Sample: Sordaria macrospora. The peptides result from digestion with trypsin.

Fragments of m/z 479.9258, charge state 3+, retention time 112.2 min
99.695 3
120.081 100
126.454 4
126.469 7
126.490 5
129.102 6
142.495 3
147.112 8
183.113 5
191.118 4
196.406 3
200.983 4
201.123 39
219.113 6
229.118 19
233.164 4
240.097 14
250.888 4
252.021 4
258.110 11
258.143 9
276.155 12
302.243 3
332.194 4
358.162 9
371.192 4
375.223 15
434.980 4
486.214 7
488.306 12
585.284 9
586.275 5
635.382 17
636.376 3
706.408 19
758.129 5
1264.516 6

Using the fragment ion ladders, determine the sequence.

With a charge of 3+, the precursor at m/z 479.9258 amounts to 1436.756 Da as a neutral molecule.

y series (read from the C-terminus; start 19.018, water plus a proton):
y1 147.112: +128.094 = K
y2 276.155: +129.043 = E
y3 375.223: +99.068 = V
y4 488.306: +113.083 = L/I
y5 635.382: +147.076 = F
y6 706.408: +71.026 = A
Gap from the last y ion to MH+: 731.35 = residues not identified by this step

The b ions, taken from the N-terminus, build up from a proton (1.007):
b2 229.118: +228.111 = possibly D + L/I, or E + V, or M + P (order not shown)
b3 358.162: +129.044 = E
b4 486.214: +128.052 = Q
b5 585.284: +99.070 = V

Between the cleavages of b 585.284 and y 706.408, by the precursor mass: 147.08 = F

These singly charged ions give only part of the sequence: <gap 228.111>EQVFAFLVEK. L stands for leucine or isoleucine, which have the same mass.

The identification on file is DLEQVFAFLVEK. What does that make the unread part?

228.111 = DL (calculated 228.111)
Peptide mass: 1436.755 Da (calculated).

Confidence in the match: near certain
Marked peaks: F immonium 120.081 | y1-H2O 129.102 | y1 147.112 | FA-CO internal 191.118 | a2 201.123 | FA internal 219.113 | b2 229.118 | EQ-H2O internal 240.097 | EQ internal 258.110 | y2-H2O 258.143 | y2 276.155 | AFL internal 332.194 | b3 358.162 | LEQ internal 371.192 | y3 375.223 | b4 486.214 | y4 488.306 | b5 585.284 | y5 635.382 | y6 706.408